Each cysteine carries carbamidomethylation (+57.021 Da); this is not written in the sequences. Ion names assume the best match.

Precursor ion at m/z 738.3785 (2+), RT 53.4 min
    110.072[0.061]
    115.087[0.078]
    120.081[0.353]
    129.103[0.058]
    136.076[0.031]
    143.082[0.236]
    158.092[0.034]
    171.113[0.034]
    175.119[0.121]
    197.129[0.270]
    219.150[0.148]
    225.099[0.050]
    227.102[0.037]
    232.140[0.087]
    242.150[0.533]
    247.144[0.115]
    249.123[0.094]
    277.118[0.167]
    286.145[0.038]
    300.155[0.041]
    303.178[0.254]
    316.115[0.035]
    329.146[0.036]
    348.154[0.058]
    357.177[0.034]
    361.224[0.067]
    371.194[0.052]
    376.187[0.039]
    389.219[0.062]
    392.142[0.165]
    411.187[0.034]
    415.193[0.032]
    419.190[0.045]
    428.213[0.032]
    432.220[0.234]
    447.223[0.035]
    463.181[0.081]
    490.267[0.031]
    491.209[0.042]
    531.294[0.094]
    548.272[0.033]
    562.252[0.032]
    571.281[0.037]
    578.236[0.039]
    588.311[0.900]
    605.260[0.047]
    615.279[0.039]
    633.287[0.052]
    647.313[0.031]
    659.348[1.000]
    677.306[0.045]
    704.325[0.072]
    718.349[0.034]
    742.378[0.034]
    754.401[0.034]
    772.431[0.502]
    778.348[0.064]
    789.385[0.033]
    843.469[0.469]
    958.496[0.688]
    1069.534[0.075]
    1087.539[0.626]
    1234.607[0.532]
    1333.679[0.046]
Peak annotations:
175.119	y1 +R
232.140	y2 +G
303.178	y3 +A
432.220	y4 +E
531.294	y5 +V
588.311	y6 +G
659.348	y7 +A
772.431	y8 +L
843.469	y9 +A
958.496	y10 +D
1087.539	y11 +E
1234.607	y12 +F
1333.679	y13 +V
143.082	b2 +AA
242.150	b3 +V
389.219	b4 +F
633.287	b6 +ED
704.325	b7 +A
158.092	y1-NH3
415.193	y4-NH3
571.281	y6-NH3
1069.534	y11-H2O
615.279	b6-H2O
115.087	a2
361.224	a4
171.113	int AV
219.150	int VF-CO
247.144	int VF
249.123	int FE-CO
277.118	int FE
300.155	int DAL
316.115	int EDA
357.177	int AGVE
371.194	int DALA
376.187	int VFE
392.142	int FED
447.223	int AVFE
463.181	int FEDA
120.081	imm. F
Best hit: AAVFEDALAGVEAGR, probability 0.99
Mods: none; Chemical formula: C64H102N18O22; Intensity explained: 87%; Backbone bonds with an ion: 13 of 14; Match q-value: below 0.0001; Protein: Beta-phosphoglucomutase (pgcM, Q0RBC9); Neutral mass: 1474.742 Da; Order taken from the database: none

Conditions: The biological material was derived from Frankia alni ACN14a. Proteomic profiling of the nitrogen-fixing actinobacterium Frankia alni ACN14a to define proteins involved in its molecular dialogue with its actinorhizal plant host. Recorded for this sample: strain: ACN14a. Proteins were cut into peptides with trypsin. Instrument used: Q Exactive.